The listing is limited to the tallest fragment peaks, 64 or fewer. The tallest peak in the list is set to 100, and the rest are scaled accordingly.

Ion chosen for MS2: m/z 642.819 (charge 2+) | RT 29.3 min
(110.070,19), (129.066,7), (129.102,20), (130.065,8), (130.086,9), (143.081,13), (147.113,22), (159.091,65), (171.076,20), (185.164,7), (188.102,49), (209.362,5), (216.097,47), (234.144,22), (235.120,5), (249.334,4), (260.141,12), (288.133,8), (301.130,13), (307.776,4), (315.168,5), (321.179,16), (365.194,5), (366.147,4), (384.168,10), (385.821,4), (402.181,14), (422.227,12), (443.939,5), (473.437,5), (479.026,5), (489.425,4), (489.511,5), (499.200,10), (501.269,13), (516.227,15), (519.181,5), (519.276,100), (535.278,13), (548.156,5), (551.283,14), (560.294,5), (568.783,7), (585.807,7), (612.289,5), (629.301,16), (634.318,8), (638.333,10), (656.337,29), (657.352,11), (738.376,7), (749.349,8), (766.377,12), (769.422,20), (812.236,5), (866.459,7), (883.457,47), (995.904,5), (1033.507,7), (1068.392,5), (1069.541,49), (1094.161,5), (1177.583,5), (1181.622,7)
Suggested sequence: NTWNLHPTSSK
Estimated probability: 99%
Competing matches: none in contention
Modified residues: none; Formula: C56H85N17O18; From protein: Protein prune homolog 2 (PRUNE2, Q8WUY3); Location: 814-824; Organism: Homo sapiens
Assignments: [(110.070, "imm. H"), (129.102, "y1-H2O"), (130.086, "y1-NH3"), (147.113, "y1"), (159.091, "imm. W"), (188.102, "a2"), (216.097, "b2"), (234.144, "y2"), (235.120, "internal-HP"), (260.141, "y5^2"), (288.133, "internal-TW"), (301.130, "internal-WN"), (321.179, "y3"), (365.194, "internal-NLH"), (384.168, "b3-H2O"), (402.181, "b3"), (422.227, "y4"), (499.200, "b4-NH3"), (501.269, "y5-H2O"), (516.227, "b4"), (519.276, "y5"), (535.278, "y9^2"), (585.807, "y10^2"), (612.289, "b5-NH3"), (629.301, "b5"), (634.318, "precursor-NH3^2"), (638.333, "y6-H2O"), (656.337, "y6"), (749.349, "b6-NH3"), (766.377, "b6"), (769.422, "y7"), (883.457, "y8"), (1069.541, "y9")]

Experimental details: The biological source of the sample is Homo sapiens. The sample was digested using trypsin. Method used for fragmentation: HCD.